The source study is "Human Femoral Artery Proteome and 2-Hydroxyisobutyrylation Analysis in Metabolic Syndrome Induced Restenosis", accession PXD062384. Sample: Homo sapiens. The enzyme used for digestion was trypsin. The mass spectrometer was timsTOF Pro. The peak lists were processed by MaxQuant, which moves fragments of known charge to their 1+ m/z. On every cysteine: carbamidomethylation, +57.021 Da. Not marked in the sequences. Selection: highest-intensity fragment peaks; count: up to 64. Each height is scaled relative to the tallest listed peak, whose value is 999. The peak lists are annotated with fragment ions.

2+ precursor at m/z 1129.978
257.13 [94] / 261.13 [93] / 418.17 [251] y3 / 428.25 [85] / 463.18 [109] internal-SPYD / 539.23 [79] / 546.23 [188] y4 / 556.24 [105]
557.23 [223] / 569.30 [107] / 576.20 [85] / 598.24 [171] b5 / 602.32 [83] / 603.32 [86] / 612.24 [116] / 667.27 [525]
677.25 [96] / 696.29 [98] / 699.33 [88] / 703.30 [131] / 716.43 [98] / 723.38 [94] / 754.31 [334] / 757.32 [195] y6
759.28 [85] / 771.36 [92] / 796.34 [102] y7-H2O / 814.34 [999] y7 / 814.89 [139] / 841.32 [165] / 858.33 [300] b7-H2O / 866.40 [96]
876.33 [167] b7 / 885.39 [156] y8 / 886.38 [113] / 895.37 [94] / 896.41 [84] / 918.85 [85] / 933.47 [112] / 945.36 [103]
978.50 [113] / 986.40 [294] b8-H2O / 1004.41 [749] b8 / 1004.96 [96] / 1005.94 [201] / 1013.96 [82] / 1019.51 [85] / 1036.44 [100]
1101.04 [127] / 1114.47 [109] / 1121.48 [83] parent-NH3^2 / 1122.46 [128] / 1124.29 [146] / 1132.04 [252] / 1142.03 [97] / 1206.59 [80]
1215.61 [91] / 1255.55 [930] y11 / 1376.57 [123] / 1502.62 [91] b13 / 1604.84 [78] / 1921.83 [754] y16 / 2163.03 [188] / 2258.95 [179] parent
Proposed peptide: SYSPYDYQPCLAGPNQDFH
Estimated probability: 0.99
Mods: only the fixed ones; Bond coverage: 9 of 18; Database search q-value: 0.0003; From protein: Tensin-1 (TNS1, Q9HBL0); Location: 917-935; Neutral mass: 2257.941 Da; Peptide ends: one end was not made by the enzyme